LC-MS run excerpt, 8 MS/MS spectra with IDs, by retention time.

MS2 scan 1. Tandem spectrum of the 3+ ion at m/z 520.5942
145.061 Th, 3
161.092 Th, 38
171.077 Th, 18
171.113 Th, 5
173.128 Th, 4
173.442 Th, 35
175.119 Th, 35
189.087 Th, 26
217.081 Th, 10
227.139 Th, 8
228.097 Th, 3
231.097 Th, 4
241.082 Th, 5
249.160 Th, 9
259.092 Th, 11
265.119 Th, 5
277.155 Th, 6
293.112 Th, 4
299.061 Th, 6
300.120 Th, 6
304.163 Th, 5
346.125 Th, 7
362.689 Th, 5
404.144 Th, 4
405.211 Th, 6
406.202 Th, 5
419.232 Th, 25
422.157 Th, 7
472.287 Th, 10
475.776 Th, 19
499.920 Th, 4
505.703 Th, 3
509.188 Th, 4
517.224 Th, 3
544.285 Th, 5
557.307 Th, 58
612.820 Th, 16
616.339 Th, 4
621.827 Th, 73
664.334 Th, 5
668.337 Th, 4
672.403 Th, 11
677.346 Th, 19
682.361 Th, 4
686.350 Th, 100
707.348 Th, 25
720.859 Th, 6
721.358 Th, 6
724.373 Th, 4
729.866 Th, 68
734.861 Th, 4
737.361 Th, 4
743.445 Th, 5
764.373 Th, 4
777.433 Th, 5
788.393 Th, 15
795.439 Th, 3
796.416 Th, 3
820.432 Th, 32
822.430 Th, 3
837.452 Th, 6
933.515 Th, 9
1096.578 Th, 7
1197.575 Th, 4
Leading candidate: TSEEYIIYRTER
Match probability: 0.99
Alternative assignments: nothing close
Modifications: none
Neutral mass: 1558.761 Da
Annotated peaks:
145.061 Th, 3 (none)
161.092 Th, 38 (a(2))
171.077 Th, 18 (b(2)-H2O)
171.113 Th, 5 (none)
173.128 Th, 4 (none)
173.442 Th, 35 (none)
175.119 Th, 35 (y(1))
189.087 Th, 26 (b(2))
217.081 Th, 10 (int SE)
227.139 Th, 8 (none)
228.097 Th, 3 (none)
231.097 Th, 4 (int TE)
241.082 Th, 5 (int EE-H2O)
249.160 Th, 9 (int YI-CO)
259.092 Th, 11 (int EE)
265.119 Th, 5 (int EY-CO)
277.155 Th, 6 (int YI)
293.112 Th, 4 (int EY)
299.061 Th, 6 (none)
300.120 Th, 6 (b(3)-H2O)
304.163 Th, 5 (y(2))
346.125 Th, 7 (int SEE)
362.689 Th, 5 (y(5)^2)
404.144 Th, 4 (int EEY-H2O)
405.211 Th, 6 (y(3))
406.202 Th, 5 (none)
419.232 Th, 25 (y(6)^2)
422.157 Th, 7 (int EEY)
472.287 Th, 10 (none)
475.776 Th, 19 (y(7)^2)
499.920 Th, 4 (none)
505.703 Th, 3 (none)
509.188 Th, 4 (int SEEY)
517.224 Th, 3 (none)
544.285 Th, 5 (y(4)-NH3)
557.307 Th, 58 (y(8)^2)
612.820 Th, 16 (y(9)-H2O^2)
616.339 Th, 4 (none)
621.827 Th, 73 (y(9)^2)
664.334 Th, 5 (none)
668.337 Th, 4 (none)
672.403 Th, 11 (none)
677.346 Th, 19 (y(10)-H2O^2)
682.361 Th, 4 (none)
686.350 Th, 100 (y(10)^2)
707.348 Th, 25 (y(5)-NH3)
720.859 Th, 6 (y(11)-H2O^2)
721.358 Th, 6 (y(11)-NH3^2)
724.373 Th, 4 (y(5))
729.866 Th, 68 (y(11)^2)
734.861 Th, 4 (none)
737.361 Th, 4 (none)
743.445 Th, 5 (none)
764.373 Th, 4 (none)
777.433 Th, 5 (none)
788.393 Th, 15 (none)
795.439 Th, 3 (none)
796.416 Th, 3 (none)
820.432 Th, 32 (y(6)-NH3)
822.430 Th, 3 (none)
837.452 Th, 6 (y(6))
933.515 Th, 9 (y(7)-NH3)
1096.578 Th, 7 (y(8)-NH3)
1197.575 Th, 4 (none)

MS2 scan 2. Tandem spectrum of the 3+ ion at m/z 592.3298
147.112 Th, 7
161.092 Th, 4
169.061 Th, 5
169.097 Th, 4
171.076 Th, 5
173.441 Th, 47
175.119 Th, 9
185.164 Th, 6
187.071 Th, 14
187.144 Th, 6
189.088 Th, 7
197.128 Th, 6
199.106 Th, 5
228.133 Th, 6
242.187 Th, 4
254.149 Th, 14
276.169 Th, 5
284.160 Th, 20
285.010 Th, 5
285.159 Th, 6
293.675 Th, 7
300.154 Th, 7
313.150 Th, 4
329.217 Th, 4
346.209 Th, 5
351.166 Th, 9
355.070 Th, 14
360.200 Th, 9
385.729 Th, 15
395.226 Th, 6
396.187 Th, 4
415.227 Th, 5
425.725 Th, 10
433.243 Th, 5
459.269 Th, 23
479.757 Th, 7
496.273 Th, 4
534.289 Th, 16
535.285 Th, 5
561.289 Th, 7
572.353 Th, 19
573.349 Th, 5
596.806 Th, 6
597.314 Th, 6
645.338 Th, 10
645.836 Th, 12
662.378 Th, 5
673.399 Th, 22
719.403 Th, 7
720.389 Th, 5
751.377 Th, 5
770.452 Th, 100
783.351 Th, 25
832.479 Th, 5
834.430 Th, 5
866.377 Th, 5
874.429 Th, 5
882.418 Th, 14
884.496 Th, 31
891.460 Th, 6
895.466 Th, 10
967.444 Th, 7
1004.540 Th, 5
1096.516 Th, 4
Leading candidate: LKSPVVM[Oxidation]LGNSVTSAQK
Match probability: 0.90
Alternative assignments: nothing close
Modifications: oxidation on M7
Neutral mass: 1773.968 Da
Annotated peaks:
147.112 Th, 7 (y(1))
161.092 Th, 4 (none)
169.061 Th, 5 (none)
169.097 Th, 4 (none)
171.076 Th, 5 (none)
173.441 Th, 47 (none)
175.119 Th, 9 (none)
185.164 Th, 6 (none)
187.071 Th, 14 (none)
187.144 Th, 6 (none)
189.088 Th, 7 (none)
197.128 Th, 6 (none)
199.106 Th, 5 (none)
228.133 Th, 6 (none)
242.187 Th, 4 (b(2))
254.149 Th, 14 (none)
276.169 Th, 5 (none)
284.160 Th, 20 (none)
285.010 Th, 5 (none)
285.159 Th, 6 (none)
293.675 Th, 7 (none)
300.154 Th, 7 (none)
313.150 Th, 4 (none)
329.217 Th, 4 (b(3))
346.209 Th, 5 (y(3))
351.166 Th, 9 (none)
355.070 Th, 14 (none)
360.200 Th, 9 (none)
385.729 Th, 15 (none)
395.226 Th, 6 (none)
396.187 Th, 4 (none)
415.227 Th, 5 (y(4)-H2O)
425.725 Th, 10 (none)
433.243 Th, 5 (y(4))
459.269 Th, 23 (none)
479.757 Th, 7 (none)
496.273 Th, 4 (none)
534.289 Th, 16 (y(5))
535.285 Th, 5 (none)
561.289 Th, 7 (none)
572.353 Th, 19 (none)
573.349 Th, 5 (none)
596.806 Th, 6 (none)
597.314 Th, 6 (none)
645.338 Th, 10 (none)
645.836 Th, 12 (none)
662.378 Th, 5 (none)
673.399 Th, 22 (none)
719.403 Th, 7 (none)
720.389 Th, 5 (y(7))
751.377 Th, 5 (none)
770.452 Th, 100 (none)
783.351 Th, 25 (none)
832.479 Th, 5 (none)
834.430 Th, 5 (y(8))
866.377 Th, 5 (none)
874.429 Th, 5 (y(9)-NH3)
882.418 Th, 14 (none)
884.496 Th, 31 (none)
891.460 Th, 6 (y(9))
895.466 Th, 10 (none)
967.444 Th, 7 (none)
1004.540 Th, 5 (y(10))
1096.516 Th, 4 (none)

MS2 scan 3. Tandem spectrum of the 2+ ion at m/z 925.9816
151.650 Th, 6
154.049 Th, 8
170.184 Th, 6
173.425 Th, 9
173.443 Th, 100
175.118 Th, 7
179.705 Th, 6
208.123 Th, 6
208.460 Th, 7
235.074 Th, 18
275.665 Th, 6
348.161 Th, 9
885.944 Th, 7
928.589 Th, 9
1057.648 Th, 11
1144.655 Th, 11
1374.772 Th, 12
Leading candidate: SM[Oxidation]LEETSEAQSIIIKR
Match probability: 0.90
Alternative assignments: nothing close
Modifications: oxidation on M2
Neutral mass: 1849.949 Da
Annotated peaks:
151.650 Th, 6 (none)
154.049 Th, 8 (none)
170.184 Th, 6 (none)
173.425 Th, 9 (none)
173.443 Th, 100 (none)
175.118 Th, 7 (y(1))
179.705 Th, 6 (none)
208.123 Th, 6 (none)
208.460 Th, 7 (none)
235.074 Th, 18 (b(2))
275.665 Th, 6 (none)
348.161 Th, 9 (b(3))
885.944 Th, 7 (none)
928.589 Th, 9 (y(8))
1057.648 Th, 11 (y(9))
1144.655 Th, 11 (y(10))
1374.772 Th, 12 (y(12))

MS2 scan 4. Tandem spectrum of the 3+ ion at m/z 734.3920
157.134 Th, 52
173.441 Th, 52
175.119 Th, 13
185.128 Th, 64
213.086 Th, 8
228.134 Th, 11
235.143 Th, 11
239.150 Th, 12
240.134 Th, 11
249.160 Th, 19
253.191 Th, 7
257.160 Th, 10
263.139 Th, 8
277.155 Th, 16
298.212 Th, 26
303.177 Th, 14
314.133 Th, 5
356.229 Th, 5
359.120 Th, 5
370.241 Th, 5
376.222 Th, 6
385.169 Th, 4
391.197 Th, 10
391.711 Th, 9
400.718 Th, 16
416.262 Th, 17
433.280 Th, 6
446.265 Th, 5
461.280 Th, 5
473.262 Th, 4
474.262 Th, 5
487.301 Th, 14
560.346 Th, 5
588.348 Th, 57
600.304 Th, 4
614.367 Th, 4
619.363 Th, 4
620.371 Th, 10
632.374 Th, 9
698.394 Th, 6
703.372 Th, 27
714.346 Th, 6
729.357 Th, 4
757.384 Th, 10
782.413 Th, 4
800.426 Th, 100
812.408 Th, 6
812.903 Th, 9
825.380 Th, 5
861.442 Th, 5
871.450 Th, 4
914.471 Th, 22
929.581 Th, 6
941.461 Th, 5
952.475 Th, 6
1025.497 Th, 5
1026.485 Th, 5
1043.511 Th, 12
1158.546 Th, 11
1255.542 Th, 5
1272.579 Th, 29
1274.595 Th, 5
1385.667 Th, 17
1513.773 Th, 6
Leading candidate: ALLYVQKINDENPDTAIQR
Match probability: 0.99
Alternative assignments: nothing close
Modifications: none
Neutral mass: 2200.154 Da
Annotated peaks:
157.134 Th, 52 (a(2))
173.441 Th, 52 (none)
175.119 Th, 13 (y(1))
185.128 Th, 64 (b(2))
213.086 Th, 8 (int PD)
228.134 Th, 11 (int VQ)
235.143 Th, 11 (int YV-CO)
239.150 Th, 12 (none)
240.134 Th, 11 (none)
249.160 Th, 19 (int LY-CO)
253.191 Th, 7 (none)
257.160 Th, 10 (int QK)
263.139 Th, 8 (int YV)
277.155 Th, 16 (int LY)
298.212 Th, 26 (b(3))
303.177 Th, 14 (y(2))
314.133 Th, 5 (int PDT)
356.229 Th, 5 (int VQK)
359.120 Th, 5 (int NDE)
370.241 Th, 5 (none)
376.222 Th, 6 (int LYV)
385.169 Th, 4 (int PDTA)
391.197 Th, 10 (int YVQ)
391.711 Th, 9 (y(7)-H2O^2)
400.718 Th, 16 (y(7)^2)
416.262 Th, 17 (y(3))
433.280 Th, 6 (a(4))
446.265 Th, 5 (none)
461.280 Th, 5 (b(4))
473.262 Th, 4 (none)
474.262 Th, 5 (none)
487.301 Th, 14 (y(4))
560.346 Th, 5 (b(5))
588.348 Th, 57 (y(5))
600.304 Th, 4 (none)
614.367 Th, 4 (none)
619.363 Th, 4 (none)
620.371 Th, 10 (none)
632.374 Th, 9 (none)
698.394 Th, 6 (none)
703.372 Th, 27 (y(6))
714.346 Th, 6 (none)
729.357 Th, 4 (none)
757.384 Th, 10 (y(13)^2)
782.413 Th, 4 (y(7)-H2O)
800.426 Th, 100 (y(7))
812.408 Th, 6 (y(14)-H2O^2)
812.903 Th, 9 (y(14)-NH3^2)
825.380 Th, 5 (none)
861.442 Th, 5 (none)
871.450 Th, 4 (none)
914.471 Th, 22 (y(8))
929.581 Th, 6 (b(8))
941.461 Th, 5 (none)
952.475 Th, 6 (y(16)^2)
1025.497 Th, 5 (y(9)-H2O)
1026.485 Th, 5 (y(9)-NH3)
1043.511 Th, 12 (y(9))
1158.546 Th, 11 (y(10))
1255.542 Th, 5 (y(11)-NH3)
1272.579 Th, 29 (y(11))
1274.595 Th, 5 (none)
1385.667 Th, 17 (y(12))
1513.773 Th, 6 (y(13))

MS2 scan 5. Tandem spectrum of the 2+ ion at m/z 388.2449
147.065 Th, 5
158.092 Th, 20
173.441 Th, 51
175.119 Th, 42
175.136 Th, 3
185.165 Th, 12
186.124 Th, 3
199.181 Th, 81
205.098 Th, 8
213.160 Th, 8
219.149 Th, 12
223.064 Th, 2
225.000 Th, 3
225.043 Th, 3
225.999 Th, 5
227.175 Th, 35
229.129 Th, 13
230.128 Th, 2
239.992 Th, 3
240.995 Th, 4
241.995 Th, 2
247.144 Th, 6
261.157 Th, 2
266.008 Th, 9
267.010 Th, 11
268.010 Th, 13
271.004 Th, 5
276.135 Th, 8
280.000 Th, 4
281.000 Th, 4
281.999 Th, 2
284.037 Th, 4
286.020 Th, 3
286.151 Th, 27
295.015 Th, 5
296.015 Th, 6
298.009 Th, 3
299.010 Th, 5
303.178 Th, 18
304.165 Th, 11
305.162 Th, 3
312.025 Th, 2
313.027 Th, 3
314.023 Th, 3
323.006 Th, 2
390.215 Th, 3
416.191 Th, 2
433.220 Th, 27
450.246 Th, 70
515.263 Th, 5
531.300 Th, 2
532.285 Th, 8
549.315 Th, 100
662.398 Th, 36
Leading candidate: ILVFGAR
Match probability: 0.99
Alternative assignments: nothing close
Modifications: none
Neutral mass: 774.475 Da
Annotated peaks:
147.065 Th, 5 (none)
158.092 Th, 20 (y(1)-NH3)
173.441 Th, 51 (none)
175.119 Th, 42 (y(1))
175.136 Th, 3 (none)
185.165 Th, 12 (int LV-CO)
186.124 Th, 3 (none)
199.181 Th, 81 (a(2))
205.098 Th, 8 (int FG)
213.160 Th, 8 (int LV)
219.149 Th, 12 (int VF-CO)
223.064 Th, 2 (none)
225.000 Th, 3 (none)
225.043 Th, 3 (none)
225.999 Th, 5 (none)
227.175 Th, 35 (b(2))
229.129 Th, 13 (y(2)-NH3)
230.128 Th, 2 (none)
239.992 Th, 3 (none)
240.995 Th, 4 (none)
241.995 Th, 2 (none)
247.144 Th, 6 (int VF)
261.157 Th, 2 (none)
266.008 Th, 9 (none)
267.010 Th, 11 (none)
268.010 Th, 13 (none)
271.004 Th, 5 (none)
276.135 Th, 8 (int FGA)
280.000 Th, 4 (none)
281.000 Th, 4 (none)
281.999 Th, 2 (none)
284.037 Th, 4 (none)
286.020 Th, 3 (none)
286.151 Th, 27 (y(3)-NH3)
295.015 Th, 5 (none)
296.015 Th, 6 (none)
298.009 Th, 3 (none)
299.010 Th, 5 (none)
303.178 Th, 18 (y(3))
304.165 Th, 11 (int VFG)
305.162 Th, 3 (none)
312.025 Th, 2 (none)
313.027 Th, 3 (none)
314.023 Th, 3 (none)
323.006 Th, 2 (none)
390.215 Th, 3 (none)
416.191 Th, 2 (none)
433.220 Th, 27 (y(4)-NH3)
450.246 Th, 70 (y(4))
515.263 Th, 5 (none)
531.300 Th, 2 (none)
532.285 Th, 8 (y(5)-NH3)
549.315 Th, 100 (y(5))
662.398 Th, 36 (y(6))

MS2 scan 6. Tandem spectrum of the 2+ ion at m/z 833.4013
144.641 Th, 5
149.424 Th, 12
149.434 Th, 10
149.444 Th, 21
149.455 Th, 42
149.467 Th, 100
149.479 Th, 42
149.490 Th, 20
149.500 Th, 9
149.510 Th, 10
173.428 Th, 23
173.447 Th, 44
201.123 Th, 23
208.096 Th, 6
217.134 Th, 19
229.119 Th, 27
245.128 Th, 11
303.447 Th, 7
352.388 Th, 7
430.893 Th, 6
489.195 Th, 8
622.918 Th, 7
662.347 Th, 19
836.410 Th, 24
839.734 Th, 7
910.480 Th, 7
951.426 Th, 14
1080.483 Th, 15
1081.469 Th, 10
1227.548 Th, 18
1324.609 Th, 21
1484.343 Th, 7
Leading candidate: DLLPFEDSSPSTTTR
Match probability: 0.99
Alternative assignments: nothing close
Modifications: none
Neutral mass: 1664.788 Da
Annotated peaks:
144.641 Th, 5 (none)
149.424 Th, 12 (none)
149.434 Th, 10 (none)
149.444 Th, 21 (none)
149.455 Th, 42 (none)
149.467 Th, 100 (none)
149.479 Th, 42 (none)
149.490 Th, 20 (none)
149.500 Th, 9 (none)
149.510 Th, 10 (none)
173.428 Th, 23 (none)
173.447 Th, 44 (none)
201.123 Th, 23 (a(2))
208.096 Th, 6 (none)
217.134 Th, 19 (none)
229.119 Th, 27 (b(2))
245.128 Th, 11 (none)
303.447 Th, 7 (none)
352.388 Th, 7 (none)
430.893 Th, 6 (none)
489.195 Th, 8 (int PFED)
622.918 Th, 7 (none)
662.347 Th, 19 (y(6))
836.410 Th, 24 (y(8))
839.734 Th, 7 (none)
910.480 Th, 7 (none)
951.426 Th, 14 (y(9))
1080.483 Th, 15 (y(10))
1081.469 Th, 10 (none)
1227.548 Th, 18 (y(11))
1324.609 Th, 21 (y(12))
1484.343 Th, 7 (none)

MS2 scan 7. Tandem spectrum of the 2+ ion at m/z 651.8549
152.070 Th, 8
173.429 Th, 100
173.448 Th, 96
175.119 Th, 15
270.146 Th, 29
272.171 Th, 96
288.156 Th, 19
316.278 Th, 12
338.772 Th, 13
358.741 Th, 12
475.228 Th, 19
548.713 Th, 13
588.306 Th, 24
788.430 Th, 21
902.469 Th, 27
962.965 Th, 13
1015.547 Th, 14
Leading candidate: SSLLNSILGENR
Match probability: 0.99
Alternative assignments: nothing close
Modifications: none
Neutral mass: 1301.695 Da
Annotated peaks:
152.070 Th, 8 (none)
173.429 Th, 100 (none)
173.448 Th, 96 (none)
175.119 Th, 15 (y(1))
270.146 Th, 29 (b(3)-H2O)
272.171 Th, 96 (none)
288.156 Th, 19 (b(3))
316.278 Th, 12 (none)
338.772 Th, 13 (none)
358.741 Th, 12 (none)
475.228 Th, 19 (y(4))
548.713 Th, 13 (none)
588.306 Th, 24 (y(5))
788.430 Th, 21 (y(7))
902.469 Th, 27 (y(8))
962.965 Th, 13 (none)
1015.547 Th, 14 (y(9))

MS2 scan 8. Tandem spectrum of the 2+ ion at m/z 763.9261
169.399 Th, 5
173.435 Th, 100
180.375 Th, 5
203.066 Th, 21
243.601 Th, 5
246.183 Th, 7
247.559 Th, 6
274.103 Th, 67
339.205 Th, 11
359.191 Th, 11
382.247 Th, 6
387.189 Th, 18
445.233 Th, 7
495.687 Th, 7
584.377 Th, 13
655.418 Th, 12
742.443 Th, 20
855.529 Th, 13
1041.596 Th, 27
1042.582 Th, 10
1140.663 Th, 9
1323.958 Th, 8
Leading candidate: SDALVDALSAGPLAVK
Match probability: 0.99
Alternative assignments: nothing close
Modifications: none
Neutral mass: 1525.838 Da
Annotated peaks:
169.399 Th, 5 (none)
173.435 Th, 100 (none)
180.375 Th, 5 (none)
203.066 Th, 21 (b(2))
243.601 Th, 5 (none)
246.183 Th, 7 (y(2))
247.559 Th, 6 (none)
274.103 Th, 67 (b(3))
339.205 Th, 11 (int AGPL)
359.191 Th, 11 (a(4))
382.247 Th, 6 (none)
387.189 Th, 18 (b(4))
445.233 Th, 7 (none)
495.687 Th, 7 (none)
584.377 Th, 13 (y(6))
655.418 Th, 12 (y(7))
742.443 Th, 20 (y(8))
855.529 Th, 13 (y(9))
1041.596 Th, 27 (y(11))
1042.582 Th, 10 (none)
1140.663 Th, 9 (y(12))
1323.958 Th, 8 (none)

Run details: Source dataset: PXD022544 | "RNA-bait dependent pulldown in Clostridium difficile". Organism: Clostridioides difficile 630. Proteins were digested with trypsin. Setup: Orbitrap Fusion, HCD.